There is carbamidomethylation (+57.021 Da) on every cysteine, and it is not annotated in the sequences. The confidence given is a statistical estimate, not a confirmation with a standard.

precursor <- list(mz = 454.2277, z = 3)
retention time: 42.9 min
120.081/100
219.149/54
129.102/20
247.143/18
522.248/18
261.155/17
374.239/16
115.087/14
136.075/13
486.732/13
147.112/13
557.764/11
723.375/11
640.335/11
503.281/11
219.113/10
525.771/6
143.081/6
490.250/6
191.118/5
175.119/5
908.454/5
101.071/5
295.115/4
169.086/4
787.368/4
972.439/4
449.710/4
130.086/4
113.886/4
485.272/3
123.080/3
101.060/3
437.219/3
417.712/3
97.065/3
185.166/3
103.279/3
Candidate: VFAAGQM(+15.99)HELGGK 99%
Theoretical neutral mass: 1359.6605 Da
Intensity explained: 88%
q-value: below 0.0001
Observed mass: 1359.661 Da
Order not fixed by the main ion series: V1-F2, G5-Q6
Labelled peaks: immonium Q = 101.071, int. AA-CO = 115.087, immonium F = 120.081, y1-H2O+ = 129.102, y1-NH3+ = 130.086, int. AA = 143.081, y1+ = 147.112, int. FA-CO = 191.118, int. FA = 219.113, a2+ = 219.149, b2+ = 247.143, y3+ = 261.155, y4+ = 374.239, y8-NH3++ = 449.710, y5-H2O+ = 485.272, y9++ = 486.732, y10-CH4SO++ = 490.250, y5+ = 503.281, y10++ = 522.248, y11-CH4SO++ = 525.771, y11++ = 557.764, y6+ = 640.335, y7-CH4SO+ = 723.375, y7+ = 787.368, y9-CH4SO+ = 908.454, y9+ = 972.439

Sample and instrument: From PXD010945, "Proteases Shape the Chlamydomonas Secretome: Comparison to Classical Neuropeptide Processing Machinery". Species sampled: Chlamydomonas reinhardtii. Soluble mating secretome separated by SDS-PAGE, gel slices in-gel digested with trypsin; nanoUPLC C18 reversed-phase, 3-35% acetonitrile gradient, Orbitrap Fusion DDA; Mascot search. Sample conditions: material: soluble secretome of mating gametes; extract: SDS-PAGE gel slice, tryptic digest. Digested with trypsin. MS instrument: Orbitrap Fusion.